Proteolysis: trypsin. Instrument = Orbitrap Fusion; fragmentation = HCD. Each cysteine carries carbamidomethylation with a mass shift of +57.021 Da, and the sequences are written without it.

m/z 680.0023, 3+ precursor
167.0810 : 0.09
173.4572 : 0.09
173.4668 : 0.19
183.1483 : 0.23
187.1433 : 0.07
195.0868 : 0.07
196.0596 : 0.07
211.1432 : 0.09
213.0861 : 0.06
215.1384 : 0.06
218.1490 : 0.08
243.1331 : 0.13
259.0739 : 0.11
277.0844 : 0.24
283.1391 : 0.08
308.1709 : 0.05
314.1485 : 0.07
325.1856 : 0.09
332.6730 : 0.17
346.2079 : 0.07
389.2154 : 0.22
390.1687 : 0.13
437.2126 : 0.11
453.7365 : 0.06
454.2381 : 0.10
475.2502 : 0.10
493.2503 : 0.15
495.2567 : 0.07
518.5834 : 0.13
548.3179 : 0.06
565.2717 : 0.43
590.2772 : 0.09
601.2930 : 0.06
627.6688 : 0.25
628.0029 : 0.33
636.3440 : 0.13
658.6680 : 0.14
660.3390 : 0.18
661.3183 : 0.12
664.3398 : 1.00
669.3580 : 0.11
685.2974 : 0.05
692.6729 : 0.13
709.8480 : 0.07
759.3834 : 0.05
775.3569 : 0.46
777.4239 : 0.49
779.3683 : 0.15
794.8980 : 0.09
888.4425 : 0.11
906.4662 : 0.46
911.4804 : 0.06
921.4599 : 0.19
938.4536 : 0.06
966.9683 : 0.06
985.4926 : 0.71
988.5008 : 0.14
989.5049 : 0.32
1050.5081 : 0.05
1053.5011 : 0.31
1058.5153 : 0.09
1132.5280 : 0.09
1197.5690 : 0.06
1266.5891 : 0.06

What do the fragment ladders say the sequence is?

Charge 3+ and m/z 680.0023 put the neutral mass of the precursor at 2036.985 Da.

The y ladder begins at 19.018 (water plus a proton) and is read from the C-terminus:
y2 218.1490: +199.1312 = a mass that would fit A + K
y3 346.2079: +128.0589 = Q
y4 475.2502: +129.0423 = E
y5 590.2772: +115.0270 = D
y6 661.3183: +71.0411 = A
y7 775.3569: +114.0386 = N
y8 888.4425: +113.0856 = L/I
y9 985.4926: +97.0501 = P
y10 1132.5280: +147.0354 = M(+15.99)
From the final y ion to the whole peptide (MH+): 905.46 = a gap (residues unknown)

b series, N-terminal end first, starting from the mass of a proton (1.007):
b2 195.0868: +194.0795 = a mass that would fit G + H
b3 308.1709: +113.0841 = L/I
b4 437.2126: +129.0417 = E
b5 565.2717: +128.0591 = Q
b6 664.3398: +99.0681 = V
b7 777.4239: +113.0841 = L/I
b8 906.4662: +129.0423 = E
b9 1053.5011: +147.0349 = M(+15.99)

Reading, N- to C-terminus: <gap 194.0795>LEQVLEM[Oxidation]PLNADEQ<gap 199.1312> (unresolved stretches are given as masses). Each L may be isoleucine.

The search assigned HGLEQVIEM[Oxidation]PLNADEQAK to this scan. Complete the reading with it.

194.0795 = HG (calculated 194.080)
199.1312 = AK (calculated 199.132)
Peptide mass: 2036.984 Da (calculated).

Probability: 99%
What each peak is:
- y2 +AK, 218.1490
- y3 +Q, 346.2079
- y4 +E, 475.2502
- y5 +D, 590.2772
- y6 +A, 661.3183
- y7 +N, 775.3569
- y8 +L, 888.4425
- y9 +P, 985.4926
- y9 2+, 493.2503
- y10 +M[Oxidation], 1132.5280
- b2 +HG, 195.0868
- b3 +L, 308.1709
- b4 +E, 437.2126
- b5 +Q, 565.2717
- b5 2+, 283.1391
- b6 +V, 664.3398
- b6 2+, 332.6730
- b7 +I, 777.4239
- b7 2+, 389.2154
- b8 +E, 906.4662
- b8 2+, 453.7365
- b9 +M[Oxidation], 1053.5011
- y11-CH4SO, 1197.5690
- b9-CH4SO, 989.5049
- a6, 636.3440
- precursor-CH4SO 3+, 658.6680
- internal PL-CO, 183.1483
- internal PL, 211.1432
- internal LE-CO, 215.1384
- internal LE, 243.1331
- internal EM[Oxidation]-H2O, 259.0739
- internal EM[Oxidation], 277.0844
- internal PLN, 325.1856
- internal IEM[Oxidation], 390.1687